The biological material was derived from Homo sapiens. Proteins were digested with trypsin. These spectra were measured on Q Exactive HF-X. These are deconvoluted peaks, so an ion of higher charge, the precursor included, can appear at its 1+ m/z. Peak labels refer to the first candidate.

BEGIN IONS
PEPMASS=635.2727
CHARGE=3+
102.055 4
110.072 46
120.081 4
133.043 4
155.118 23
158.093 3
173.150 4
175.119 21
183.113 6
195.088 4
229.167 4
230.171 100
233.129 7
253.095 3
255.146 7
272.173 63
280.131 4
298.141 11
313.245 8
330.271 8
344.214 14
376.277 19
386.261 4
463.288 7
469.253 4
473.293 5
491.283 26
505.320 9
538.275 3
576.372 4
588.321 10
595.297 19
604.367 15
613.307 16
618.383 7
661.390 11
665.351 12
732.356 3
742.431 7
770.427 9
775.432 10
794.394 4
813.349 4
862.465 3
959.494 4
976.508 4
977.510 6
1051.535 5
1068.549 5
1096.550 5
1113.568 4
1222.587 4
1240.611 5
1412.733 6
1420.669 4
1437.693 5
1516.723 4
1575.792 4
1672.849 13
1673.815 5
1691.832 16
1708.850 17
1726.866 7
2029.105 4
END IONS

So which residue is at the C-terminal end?
R = arginine.

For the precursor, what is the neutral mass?
The m/z less the proton mass (1.00728), all multiplied by 3, is 1902.796 Da.

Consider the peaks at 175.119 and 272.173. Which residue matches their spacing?
The interval measures 97.054 and matches proline (P), residue mass 97.053.

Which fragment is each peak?
175.12 = y1, 272.17 = y2, 344.21 = b1, 491.28 = b2, 604.37 = b3, 661.39 = b4, 775.43 = b5, 862.47 = b6, 976.51 = b7, 1113.57 = b8, 158.09 = y1-NH3, 255.15 = y2-NH3, 469.25 = y4-H3PO4, 1096.55 = b8-NH3, 463.29 = a2, 576.37 = a3, 110.07 = H immonium, 120.08 = F immonium, 230.17 = tag ion

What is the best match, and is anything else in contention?
[+229.1629]-NFIGNSNHGS[+79.9663]QS[+79.9663]PR (prob. 98%)

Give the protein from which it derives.
Histone-lysine N-methyltransferase MECOM (MECOM, Q03112), residues 1028 to 1041.

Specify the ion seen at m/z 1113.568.
The peak at m/z 1113.568 is the ion b8, which here means the first 8 residues (NFIGNSNH), charge 1+.

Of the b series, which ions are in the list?
b1, b2, b3, b4, b5, b6, b7 and b8.